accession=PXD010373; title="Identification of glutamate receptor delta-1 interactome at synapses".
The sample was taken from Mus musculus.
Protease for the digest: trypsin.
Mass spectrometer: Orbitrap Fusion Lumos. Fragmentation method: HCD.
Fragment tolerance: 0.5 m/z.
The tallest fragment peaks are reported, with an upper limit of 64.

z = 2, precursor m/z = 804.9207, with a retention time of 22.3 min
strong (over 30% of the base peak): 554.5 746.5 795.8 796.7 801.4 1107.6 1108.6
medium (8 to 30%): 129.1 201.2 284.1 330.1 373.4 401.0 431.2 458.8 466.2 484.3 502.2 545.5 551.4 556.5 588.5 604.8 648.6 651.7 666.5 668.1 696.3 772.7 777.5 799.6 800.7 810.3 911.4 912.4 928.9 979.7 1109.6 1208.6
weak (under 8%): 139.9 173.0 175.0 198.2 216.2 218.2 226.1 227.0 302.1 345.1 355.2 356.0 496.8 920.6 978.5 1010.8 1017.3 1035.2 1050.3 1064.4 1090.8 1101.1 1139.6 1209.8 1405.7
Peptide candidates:
1. AEEATPVTALRHEGK, probability 0.99
Precursor mass error: +0.1 ppm; Intensity explained: 50%; Neutral mass: 1607.827 Da
Matched peaks: y_1-H2O at 129.1 | a_2 at 173.0 | b_2 at 201.2 | a_3 at 302.1 | b_3 at 330.1 | a_4 at 373.4 | b_4 at 401.0 | b_5-H2O at 484.3 | y_9-H2O++ at 496.8 | b_5 at 502.2 | y_10-H2O++ at 545.5 | y_10++ at 554.5 | y_11++ at 604.8 | precursor-H2O++ at 795.8 | b_8 at 799.6 | b_8 13C at 800.7 | y_7 at 810.3 | y_8 at 911.4 | y_9 at 1010.8 | y_10-NH3 at 1090.8 | y_10 at 1107.6 | y_10 13C at 1108.6 | b_11 at 1139.6 | y_11 at 1208.6 | b_13 at 1405.7